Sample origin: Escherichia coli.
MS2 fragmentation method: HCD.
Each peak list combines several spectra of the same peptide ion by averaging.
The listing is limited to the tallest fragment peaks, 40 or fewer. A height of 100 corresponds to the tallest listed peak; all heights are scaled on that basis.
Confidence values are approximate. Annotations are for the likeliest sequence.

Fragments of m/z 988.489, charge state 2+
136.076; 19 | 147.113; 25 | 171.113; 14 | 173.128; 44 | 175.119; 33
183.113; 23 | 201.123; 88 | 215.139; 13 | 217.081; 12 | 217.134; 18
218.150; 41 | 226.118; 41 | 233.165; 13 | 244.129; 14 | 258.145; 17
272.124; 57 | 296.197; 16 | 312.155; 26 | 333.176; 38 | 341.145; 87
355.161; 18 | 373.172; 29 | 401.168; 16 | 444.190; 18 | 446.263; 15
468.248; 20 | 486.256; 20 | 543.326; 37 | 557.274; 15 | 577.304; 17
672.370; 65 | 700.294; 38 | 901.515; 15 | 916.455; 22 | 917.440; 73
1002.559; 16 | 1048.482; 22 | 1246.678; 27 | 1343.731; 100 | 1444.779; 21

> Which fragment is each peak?
y(1) at 147.113, a(2) at 173.128, b(2)-H2O at 183.113, b(2) at 201.123, y(2) at 218.150, SLG internal at 258.145, b(3)-H2O at 296.197, y(3) at 333.176, PQD internal at 341.145, SLGD internal at 373.172, GDLD internal at 401.168, y(4) at 446.263, b(5)-H2O at 468.248, b(5) at 486.256, y(5) at 577.304, PQDMIN[Deamidated] internal at 700.294, y(8) at 917.440, y(9) at 1048.482

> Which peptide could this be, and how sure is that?
LSLGDLDTLMPQDMIN[Deamidated]AK
Assignment confidence: 0.99

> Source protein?
DNA-directed RNA polymerase subunit beta (rpoB, P0A8V2), residues 479 to 496.